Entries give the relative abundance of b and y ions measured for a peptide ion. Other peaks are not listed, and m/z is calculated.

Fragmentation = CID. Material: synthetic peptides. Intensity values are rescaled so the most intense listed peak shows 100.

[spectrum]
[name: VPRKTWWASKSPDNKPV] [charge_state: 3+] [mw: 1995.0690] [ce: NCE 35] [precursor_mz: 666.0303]
#Ion m/z,Intensity %,Annotation
215.139,10,y2
229.142,1,y4++
241.166,1,b4++
335.182,1,y6++
343.234,1,y3
353.230,1,b3
378.698,1,y7++
442.745,1,y8++
457.277,6,y4
477.769,3,b7++
481.325,1,b4
486.261,1,y9++
513.288,4,b8++
521.780,1,y10++
556.804,3,b9++
572.304,1,y5
582.372,1,b5
620.851,23,b10++
669.357,1,y6
707.859,1,y12++
712.893,1,b12++
756.389,7,y7
758.383,2,y13++
768.452,2,b6
770.407,34,b13++
822.431,1,y14++
827.428,6,b14++
884.484,3,y8
891.476,100,b15++
900.481,1,y15++
949.008,1,y16++
954.531,2,b7
971.516,3,y9
1025.568,3,b8
1042.553,1,y10
1112.600,1,b9
1228.632,1,y11
1240.695,1,b10
1327.727,1,b11
1424.780,1,b12
1539.807,1,b13
1653.850,1,b14

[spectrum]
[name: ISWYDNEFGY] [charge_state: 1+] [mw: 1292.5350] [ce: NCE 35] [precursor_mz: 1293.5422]
#Ion m/z,Intensity %,Annotation
386.171,5,y3
387.203,2,b3
515.214,2,y4
550.266,5,b4
629.257,19,y5
665.293,13,b5
744.284,39,y6
779.336,20,b6
907.347,82,y7
908.378,96,b7
1055.447,97,b8
1093.426,100,y8
1112.468,59,b9
1180.458,6,y9

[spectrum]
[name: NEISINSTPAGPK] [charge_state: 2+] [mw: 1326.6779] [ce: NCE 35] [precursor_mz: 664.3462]
#Ion m/z,Intensity %,Annotation
244.093,20,b2
244.166,20,y2
301.187,4,y3
329.182,2,y7++
357.177,46,b3
372.224,1,y4
386.203,1,y8++
442.745,1,y9++
444.209,12,b4
469.277,30,y5
542.803,18,y11++
557.293,5,b5
570.325,20,y6
607.325,3,y12++
657.357,19,y7
671.336,2,b6
758.368,8,b7
771.400,66,y8
859.416,7,b8
884.484,23,y9
956.468,1,b9
971.516,100,y10
1027.505,5,b10
1084.527,40,b11
1084.600,40,y11
1181.580,1,b12

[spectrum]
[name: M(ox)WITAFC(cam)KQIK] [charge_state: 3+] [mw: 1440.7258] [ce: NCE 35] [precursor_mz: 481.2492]
#Ion m/z,Intensity %,Annotation
147.113,4,y1
258.679,1,y4++
260.197,3,y2
334.122,16,b2
338.694,7,y5++
388.255,5,y3
412.228,10,y6++
447.206,19,b3
447.747,19,y7++
498.271,63,y8++
516.350,5,y4
527.746,1,b8++
548.254,3,b4
554.813,100,y9++
591.775,4,b9++
619.291,5,b5
647.852,46,y10++
648.317,46,b10++
676.381,6,y5
766.359,2,b6
823.449,2,y6
894.487,1,y7
926.390,1,b7
995.534,1,y8
1054.485,1,b8
1182.543,1,b9

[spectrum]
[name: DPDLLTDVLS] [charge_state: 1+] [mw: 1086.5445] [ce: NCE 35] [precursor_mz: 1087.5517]
#Ion m/z,Intensity %,Annotation
328.114,1,b3
441.198,2,b4
534.277,1,y5
554.282,5,b5
647.361,1,y6
655.330,8,b6
760.445,1,y7
770.357,10,b7
869.425,69,b8
875.472,1,y8
972.525,1,y9
982.509,100,b9

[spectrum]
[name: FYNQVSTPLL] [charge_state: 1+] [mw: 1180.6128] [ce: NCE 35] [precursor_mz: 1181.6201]
#Ion m/z,Intensity %,Annotation
342.239,2,y3
425.182,4,b3
443.286,7,y4
530.318,2,y5
553.241,10,b4
629.387,4,y6
652.309,54,b5
739.341,7,b6
757.445,3,y7
840.389,100,b7
871.488,4,y8
937.441,2,b8
1034.552,1,y9
1050.526,35,b9

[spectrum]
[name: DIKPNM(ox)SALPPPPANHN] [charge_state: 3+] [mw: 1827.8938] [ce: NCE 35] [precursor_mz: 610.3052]
#Ion m/z,Intensity %,Annotation
228.104,1,y4++
229.118,2,b2
270.120,2,y2
325.156,4,y6++
357.213,5,b3
358.176,3,b6++
373.683,3,y7++
384.163,1,y3
401.692,1,b7++
422.209,100,y8++
437.210,4,b8++
454.266,1,b4
455.200,1,y4
478.751,8,y9++
493.752,29,b9++
514.270,2,y10++
542.279,12,b10++
552.253,10,y5
557.786,2,y11++
568.309,1,b5
631.303,1,y12++
639.332,1,b12++
649.305,3,y6
687.858,1,b13++
715.344,2,b6
723.376,3,b14++
736.851,6,y14++
746.358,10,y7
780.398,1,b15++
800.899,8,y15++
802.376,2,b7
843.411,37,y8
848.927,9,b16++
857.441,1,y16++
873.413,11,b8
956.495,1,y9
986.498,49,b9
1027.532,1,y10
1083.550,1,b10

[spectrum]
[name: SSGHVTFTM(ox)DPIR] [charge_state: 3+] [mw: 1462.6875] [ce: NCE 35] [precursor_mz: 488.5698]
#Ion m/z,Intensity %,Annotation
175.071,7,b2
175.119,7,y1
185.079,2,b4++
193.132,2,y3++
232.093,1,b3
234.614,1,b5++
250.645,3,y4++
285.138,1,b6++
288.203,7,y2
324.163,16,y5++
358.672,4,b7++
369.152,7,b4
374.687,38,y6++
385.256,49,y3
409.196,15,b8++
448.221,9,y7++
468.220,29,b5
482.713,100,b9++
498.745,5,y8++
500.283,50,y4
540.227,32,b10++
548.279,3,y9++
569.268,8,b6
588.753,2,b11++
616.808,3,y10++
645.295,15,b12++
645.319,15,y11++
647.318,33,y5
688.835,3,y12++
716.336,19,b7
748.366,9,y6
817.384,9,b8
895.434,2,y7
964.419,1,b9
996.482,1,y8
1079.446,1,b10
1095.550,1,y9

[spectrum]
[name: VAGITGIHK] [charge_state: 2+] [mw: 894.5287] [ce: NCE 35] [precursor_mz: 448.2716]
#Ion m/z,Intensity %,Annotation
147.113,5,y1
171.113,26,b2
228.134,15,b3
278.166,1,y5++
284.172,6,y2
334.708,1,y6++
341.218,13,b4
363.219,91,y7++
375.219,1,b8++
397.256,2,y3
398.737,60,y8++
442.266,3,b5
454.277,9,y4
499.287,2,b6
555.325,74,y5
612.372,3,b7
668.409,7,y6
725.430,100,y7
749.430,17,b8
796.468,16,y8

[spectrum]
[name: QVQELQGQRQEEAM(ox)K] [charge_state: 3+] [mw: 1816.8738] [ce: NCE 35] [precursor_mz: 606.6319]
#Ion m/z,Intensity %,Annotation
183.096,4,y3++
228.134,5,b2
294.148,1,y2
356.193,2,b3
365.185,8,y3
376.168,1,y6++
454.219,13,y7++
485.235,1,b4
494.228,8,y4
518.248,8,y8++
534.283,2,b9++
546.759,98,y9++
598.313,11,b10++
598.320,11,b5
610.788,2,y10++
623.271,4,y5
667.330,57,y11++
726.378,1,b6
727.355,3,b12++
731.851,76,y12++
751.329,8,y6
762.874,2,b13++
783.400,1,b7
795.881,100,y13++
836.391,4,b14++
907.430,1,y7
911.458,1,b8

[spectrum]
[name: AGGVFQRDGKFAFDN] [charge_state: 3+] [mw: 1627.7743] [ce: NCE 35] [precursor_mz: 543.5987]
#Ion m/z,Intensity %,Annotation
186.087,3,b3
248.088,2,y2
285.156,11,b4
358.696,5,b7++
371.182,1,y6++
395.156,2,y3
399.693,1,y7++
416.209,4,b8++
432.224,4,b5
457.206,1,y8++
466.193,1,y4
508.767,3,b10++
535.257,5,y9++
560.283,1,b6
582.301,2,b11++
599.286,10,y10++
613.262,1,y5
617.820,4,b12++
672.820,54,y11++
691.354,23,b13++
716.384,1,b7
722.354,8,y12++
741.357,2,y6
748.868,100,b14++
750.865,50,y13++
779.376,21,y14++
798.378,3,y7
831.411,1,b8
888.432,1,b9
913.405,3,y8
1016.527,1,b10

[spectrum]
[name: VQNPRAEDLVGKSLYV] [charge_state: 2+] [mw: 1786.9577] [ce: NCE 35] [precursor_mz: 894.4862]
#Ion m/z,Intensity %,Annotation
281.150,2,y2
342.177,2,b3
394.234,1,y3
439.230,1,b4
455.723,1,b8++
481.266,1,y4
497.284,1,y9++
512.265,1,b9++
561.799,1,b10++
561.806,1,y10++
590.309,1,b11++
595.331,3,b5
597.324,1,y11++
609.361,4,y5
654.357,11,b12++
666.368,21,b6
666.382,21,y6
675.375,2,y12++
697.873,37,b13++
723.901,5,y13++
754.415,40,b14++
765.451,5,y7
780.923,11,y14++
795.411,14,b7
835.947,52,b15++
844.952,17,y15++
878.535,13,y8
910.438,40,b8
993.562,4,y9
1023.522,28,b9
1122.590,100,b10
1122.604,100,y10
1179.612,23,b11
1193.641,1,y11
1307.707,17,b12
1349.742,1,y12
1394.739,1,b13
1446.795,4,y13
1507.823,1,b14
1560.838,2,y14